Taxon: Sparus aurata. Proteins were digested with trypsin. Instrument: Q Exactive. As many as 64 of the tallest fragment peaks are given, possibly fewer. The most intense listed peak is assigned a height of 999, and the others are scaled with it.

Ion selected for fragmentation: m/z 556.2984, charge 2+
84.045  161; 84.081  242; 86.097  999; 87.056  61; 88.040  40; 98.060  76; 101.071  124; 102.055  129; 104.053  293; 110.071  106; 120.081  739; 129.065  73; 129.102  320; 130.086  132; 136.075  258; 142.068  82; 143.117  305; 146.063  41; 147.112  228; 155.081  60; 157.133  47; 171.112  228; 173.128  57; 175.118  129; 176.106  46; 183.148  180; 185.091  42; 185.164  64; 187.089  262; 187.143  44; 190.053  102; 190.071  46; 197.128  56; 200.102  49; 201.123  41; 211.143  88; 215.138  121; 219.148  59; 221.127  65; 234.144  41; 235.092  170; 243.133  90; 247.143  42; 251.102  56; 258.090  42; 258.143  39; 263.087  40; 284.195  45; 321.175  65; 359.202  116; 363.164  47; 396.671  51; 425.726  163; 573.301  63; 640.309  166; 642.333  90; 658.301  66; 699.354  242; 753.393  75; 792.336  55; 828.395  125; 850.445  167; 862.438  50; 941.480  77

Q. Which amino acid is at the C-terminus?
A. R, arginine.

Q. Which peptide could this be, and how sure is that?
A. AVLEGPWPSR
P(correct): 0.99
Lower-ranked matches: none in contention

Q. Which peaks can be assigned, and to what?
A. 86.097 imm(L/I), 143.117 a2, 699.354 y6, 171.112 b2, 850.445 b8, 84.045 imm(E-H2O), 102.055 imm(E), 175.118 y1, 828.395 y7, 359.202 y3, 642.333 y5, 941.480 y8, 753.393 b7, 284.195 b3

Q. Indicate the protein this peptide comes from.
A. DENN domain containing 4C (DENND4C, A0A671YX40), residues 865 to 874.

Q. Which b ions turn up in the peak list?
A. b2, b3, b7 and b8.

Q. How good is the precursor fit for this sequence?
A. The theoretical m/z is 556.2984, which gives an error of 0.0 ppm.

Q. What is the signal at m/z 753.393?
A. m/z 753.393 represents b7, namely the first 7 residues (AVLEGPW), charge 1+.